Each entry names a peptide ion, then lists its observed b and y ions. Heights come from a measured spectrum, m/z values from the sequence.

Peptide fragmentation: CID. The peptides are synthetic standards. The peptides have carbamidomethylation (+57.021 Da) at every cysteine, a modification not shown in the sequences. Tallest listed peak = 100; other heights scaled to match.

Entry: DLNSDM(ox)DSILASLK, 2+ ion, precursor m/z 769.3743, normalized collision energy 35
229.118[2%] "b2"
260.197[4%] "y2"
343.161[5%] "b3"
347.229[25%] "y3"
418.266[22%] "y4"
430.193[4%] "b4"
531.350[25%] "y5"
545.220[5%] "b5"
598.297[3%] "y11++"
644.434[5%] "y6"
655.319[100%] "y12++"
692.256[5%] "b6"
711.861[7%] "y13++"
731.466[9%] "y7"
807.283[4%] "b7"
846.493[11%] "y8"
894.315[3%] "b8"
993.529[16%] "y9"
1007.399[8%] "b9"
1108.555[20%] "y10"
1120.483[11%] "b10"
1191.520[18%] "b11"
1195.588[32%] "y11"
1278.552[6%] "b12"
1309.630[7%] "y12"
1391.636[2%] "b13"

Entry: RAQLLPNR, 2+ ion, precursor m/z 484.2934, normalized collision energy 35
175.119[22%] "y1"
228.146[2%] "b2"
289.162[1%] "y2"
356.204[5%] "b3"
386.215[19%] "y3"
469.288[15%] "b4"
499.299[10%] "y4"
582.372[100%] "b5"
612.383[10%] "y5"
679.425[2%] "b6"
740.441[13%] "y6"
793.468[48%] "b7"
811.478[39%] "y7"

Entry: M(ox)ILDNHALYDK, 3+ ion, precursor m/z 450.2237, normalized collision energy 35
147.113[1%] "y1"
261.127[7%] "b2"
262.140[2%] "y2"
370.673[4%] "b6++"
374.211[9%] "b3"
406.192[2%] "b7++"
425.203[8%] "y3"
430.717[36%] "y7++"
488.230[22%] "y8++"
489.238[7%] "b4"
538.287[6%] "y4"
544.266[1%] "b9++"
544.772[100%] "y9++"
601.779[9%] "b10++"
609.324[6%] "y5"

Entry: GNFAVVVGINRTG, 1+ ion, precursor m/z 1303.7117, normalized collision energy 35
390.177[2%] "b4"
447.231[7%] "y4"
489.246[12%] "b5"
560.315[8%] "y5"
588.314[25%] "b6"
617.337[26%] "y6"
687.382[8%] "b7"
716.405[17%] "y7"
744.404[10%] "b8"
815.473[16%] "y8"
857.488[18%] "b9"
914.542[15%] "y9"
971.531[3%] "b10"
985.579[20%] "y10"
1127.632[100%] "b11"
1132.647[39%] "y11"
1228.680[42%] "b12"
1246.690[26%] "y12"

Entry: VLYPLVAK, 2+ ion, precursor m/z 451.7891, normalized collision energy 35
213.160[32%] "b2"
345.713[6%] "y6++"
376.223[8%] "b3"
402.255[1%] "y7++"
430.302[1%] "y4"
527.355[21%] "y5"
690.419[100%] "y6"
803.503[4%] "y7"

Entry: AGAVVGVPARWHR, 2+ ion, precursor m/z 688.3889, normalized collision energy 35
200.103[3%] "b3"
299.171[17%] "b4"
312.178[6%] "y2"
398.240[7%] "b5"
411.728[10%] "y6++"
439.764[2%] "b10++"
455.261[26%] "b6"
461.262[4%] "y7++"
489.773[10%] "y8++"
498.257[17%] "y3"
539.307[12%] "y9++"
554.330[9%] "b7"
588.841[6%] "y10++"
601.333[7%] "b12++"
624.360[16%] "y11++"
651.382[2%] "b8"
652.870[7%] "y12++"
654.358[4%] "y4"
725.395[5%] "y5"
822.448[33%] "y6"
878.521[14%] "b10"
921.517[5%] "y7"
978.538[16%] "y8"
1064.600[10%] "b11"
1077.606[5%] "y9"
1201.659[100%] "b12"
1247.712[1%] "y11"

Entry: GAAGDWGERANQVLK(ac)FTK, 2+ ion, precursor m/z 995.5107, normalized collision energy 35
372.151[1%] "b5"
395.229[13%] "y3"
543.242[2%] "b11++"
545.816[1%] "y9++"
558.231[3%] "b6"
565.334[21%] "y4"
607.271[2%] "b12++"
623.867[2%] "y10++"
656.805[2%] "b13++"
678.419[18%] "y5"
688.388[3%] "y11++"
713.347[2%] "b14++"
716.899[4%] "y12++"
744.295[3%] "b8"
777.487[9%] "y6"
798.400[12%] "b15++"
809.939[100%] "y13++"
867.452[8%] "y14++"
871.934[6%] "b16++"
895.963[4%] "y15++"
900.396[13%] "b9"
905.545[7%] "y7"
922.458[9%] "b17++"
931.481[20%] "y16++"
967.000[10%] "y17++"
971.433[8%] "b10"
1019.588[5%] "y8"
1085.476[11%] "b11"
1090.625[5%] "y9"
1213.534[13%] "b12"
1246.727[11%] "y10"
1312.603[24%] "b13"
1375.769[4%] "y11"
1425.687[45%] "b14"
1432.791[6%] "y12"
1595.792[36%] "b15"
1618.870[1%] "y13"
1742.861[14%] "b16"
1843.909[4%] "b17"
1861.956[1%] "y16"

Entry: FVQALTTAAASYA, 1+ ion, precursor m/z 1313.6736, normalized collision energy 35
832.456[19%] "b8"
903.493[35%] "b9"
939.478[8%] "y10"
974.531[100%] "b10"
1061.563[65%] "b11"
1224.626[62%] "b12"

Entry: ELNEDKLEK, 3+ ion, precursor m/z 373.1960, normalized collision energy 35
147.113[21%] "y1"
195.123[12%] "y3++"
243.134[7%] "b2"
259.171[6%] "y4++"
276.155[82%] "y2"
316.684[71%] "y5++"
357.177[18%] "b3"
365.174[24%] "b6++"
381.206[2%] "y6++"
389.239[100%] "y3"
421.716[5%] "b7++"
438.227[28%] "y7++"
486.219[29%] "b4"
494.769[7%] "y8++"
517.334[7%] "y4"
601.246[5%] "b5"
632.361[5%] "y5"

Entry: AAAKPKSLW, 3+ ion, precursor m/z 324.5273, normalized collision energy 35
143.081[22%] "b2"
205.097[15%] "y1"
315.684[4%] "y5++"
318.181[8%] "y2"
342.214[4%] "b4"
379.732[1%] "y6++"
384.242[12%] "b8++"
415.250[100%] "y7++"
450.769[64%] "y8++"
630.361[12%] "y5"

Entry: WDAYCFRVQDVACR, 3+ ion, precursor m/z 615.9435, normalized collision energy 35
302.114[10%] "b2"
373.151[7%] "b3"
374.674[2%] "y6++"
406.187[6%] "y3"
424.208[1%] "y7++"
500.211[2%] "b7++"
502.259[10%] "y8++"
505.255[9%] "y4"
536.214[4%] "b4"
549.745[2%] "b8++"
575.793[16%] "y9++"
620.282[5%] "y5"
655.808[61%] "y10++"
671.288[3%] "b10++"
696.245[1%] "b5"
720.822[2%] "b11++"
737.340[57%] "y11++"
748.341[4%] "y6"
772.858[100%] "y12++"
830.372[34%] "y13++"
847.409[3%] "y7"
1098.483[1%] "b8"

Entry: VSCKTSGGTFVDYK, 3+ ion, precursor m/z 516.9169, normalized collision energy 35
187.108[13%] "b2"
262.639[1%] "y4++"
288.644[1%] "b5++"
310.176[82%] "y2"
336.174[7%] "y5++"
347.138[2%] "b3"
386.697[3%] "y6++"
389.182[2%] "b8++"
415.208[1%] "y7++"
425.203[9%] "y3"
439.705[7%] "b9++"
443.719[1%] "y8++"
475.233[3%] "b4"
487.235[3%] "y9++"
524.271[12%] "y4"
562.774[4%] "b11++"
576.281[3%] "b5"
601.806[12%] "y11++"
620.287[62%] "b12++"
663.313[5%] "b6"
671.340[19%] "y5"
681.822[100%] "y12++"
701.819[2%] "b13++"
720.334[4%] "b7"
725.338[88%] "y13++"
772.388[3%] "y6"
777.356[4%] "b8"
829.409[2%] "y7"
878.404[6%] "b9"
886.430[3%] "y8"

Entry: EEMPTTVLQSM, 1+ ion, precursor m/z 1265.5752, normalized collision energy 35
478.233[2%] "y4"
577.301[6%] "y5"
588.233[5%] "b5"
678.349[13%] "y6"
689.281[7%] "b6"
779.397[1%] "y7"
788.349[80%] "b7"
876.450[100%] "y8"
901.434[48%] "b8"
1007.490[50%] "y9"
1029.492[83%] "b9"
1116.524[77%] "b10"